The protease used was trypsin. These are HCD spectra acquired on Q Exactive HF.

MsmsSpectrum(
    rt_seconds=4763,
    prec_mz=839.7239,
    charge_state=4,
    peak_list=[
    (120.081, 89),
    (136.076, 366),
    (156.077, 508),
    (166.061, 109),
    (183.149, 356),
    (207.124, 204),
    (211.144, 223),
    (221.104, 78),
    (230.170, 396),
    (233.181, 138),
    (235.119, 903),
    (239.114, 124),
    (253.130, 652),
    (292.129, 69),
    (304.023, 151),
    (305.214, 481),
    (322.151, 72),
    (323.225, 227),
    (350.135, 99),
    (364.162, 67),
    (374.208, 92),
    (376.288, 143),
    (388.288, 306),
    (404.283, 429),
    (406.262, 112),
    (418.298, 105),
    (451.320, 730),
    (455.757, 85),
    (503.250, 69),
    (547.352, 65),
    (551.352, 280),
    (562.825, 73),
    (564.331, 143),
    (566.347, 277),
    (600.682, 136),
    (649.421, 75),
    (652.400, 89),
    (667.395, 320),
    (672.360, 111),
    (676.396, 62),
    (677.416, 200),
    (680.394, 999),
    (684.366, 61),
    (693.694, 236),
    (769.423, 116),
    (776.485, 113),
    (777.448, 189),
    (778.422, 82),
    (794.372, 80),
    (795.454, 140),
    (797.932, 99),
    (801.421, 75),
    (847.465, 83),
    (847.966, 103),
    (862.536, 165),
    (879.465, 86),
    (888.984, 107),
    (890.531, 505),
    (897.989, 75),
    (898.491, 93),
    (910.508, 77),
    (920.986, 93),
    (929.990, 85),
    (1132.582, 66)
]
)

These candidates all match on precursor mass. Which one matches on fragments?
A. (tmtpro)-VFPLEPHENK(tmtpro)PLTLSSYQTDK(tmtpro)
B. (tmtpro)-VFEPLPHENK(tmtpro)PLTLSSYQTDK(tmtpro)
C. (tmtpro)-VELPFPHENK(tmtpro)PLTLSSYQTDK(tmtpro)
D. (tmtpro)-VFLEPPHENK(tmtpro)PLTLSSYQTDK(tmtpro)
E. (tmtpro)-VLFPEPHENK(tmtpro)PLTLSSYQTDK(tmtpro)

B = (tmtpro)-VFEPLPHENK(tmtpro)PLTLSSYQTDK(tmtpro).

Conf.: 0.99
Marked peaks: 680.394 is b3 | 451.320 is y1 | 890.531 is b5 | 305.214 is whole tag | 404.283 is b1 | 136.076 is imm Y | 667.395 is y3 | 551.352 is b2 | 566.347 is y2 | 777.448 is b4 | 862.536 is a5 | 376.288 is a1 | 795.454 is y4 | 600.682 is b10+++ | 652.400 is a3 | 120.081 is imm F | 778.422 is y4-NH3 | 910.508 is internal PHENK(tmtpro) | 562.825 is b7++ | 364.162 is internal PHE | 1132.582 is y7 | 676.396 is internal ENK(tmtpro) | 684.366 is b9++